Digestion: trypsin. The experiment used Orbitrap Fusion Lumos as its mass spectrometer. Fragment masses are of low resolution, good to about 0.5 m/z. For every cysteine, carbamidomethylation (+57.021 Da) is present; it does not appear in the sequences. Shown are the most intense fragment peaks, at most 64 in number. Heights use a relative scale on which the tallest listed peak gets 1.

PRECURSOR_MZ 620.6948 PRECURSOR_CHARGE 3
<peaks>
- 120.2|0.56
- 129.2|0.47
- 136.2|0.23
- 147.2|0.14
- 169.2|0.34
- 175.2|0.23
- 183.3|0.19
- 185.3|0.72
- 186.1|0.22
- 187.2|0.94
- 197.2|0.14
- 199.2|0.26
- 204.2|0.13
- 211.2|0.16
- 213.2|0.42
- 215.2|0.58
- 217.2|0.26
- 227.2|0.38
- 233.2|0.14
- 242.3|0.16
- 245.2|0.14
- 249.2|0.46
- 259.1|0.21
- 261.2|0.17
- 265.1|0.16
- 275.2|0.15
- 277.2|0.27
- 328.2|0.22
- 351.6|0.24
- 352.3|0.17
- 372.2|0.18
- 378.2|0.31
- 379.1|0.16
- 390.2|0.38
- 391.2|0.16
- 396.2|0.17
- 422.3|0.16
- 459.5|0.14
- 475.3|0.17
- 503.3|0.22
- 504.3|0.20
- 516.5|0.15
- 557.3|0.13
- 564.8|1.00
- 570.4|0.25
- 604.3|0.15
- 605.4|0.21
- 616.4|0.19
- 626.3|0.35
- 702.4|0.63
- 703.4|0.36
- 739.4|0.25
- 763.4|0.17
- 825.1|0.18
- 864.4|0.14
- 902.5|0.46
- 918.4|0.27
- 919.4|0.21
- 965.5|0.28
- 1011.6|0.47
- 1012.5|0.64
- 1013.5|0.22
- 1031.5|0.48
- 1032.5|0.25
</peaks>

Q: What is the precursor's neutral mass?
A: 1859.063 Da, from (m/z − 1.00728) × 3.

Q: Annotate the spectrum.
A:
immonium Y	136.2
y1	175.2
a2	185.3
b2	213.2
y6^2	351.6
y10^2	570.4
y5	605.4
y6	702.4
y6 isotope	703.4
y9	1011.6

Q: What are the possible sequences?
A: VLMTYLKPVLPTLSER - 99%

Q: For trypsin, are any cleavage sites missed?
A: No, none.

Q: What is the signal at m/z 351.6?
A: m/z 351.6, ion y6^2, the last 6 residues (PTLSER), charge 2+.

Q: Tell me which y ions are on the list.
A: y1, y5, y6, y9 and y10.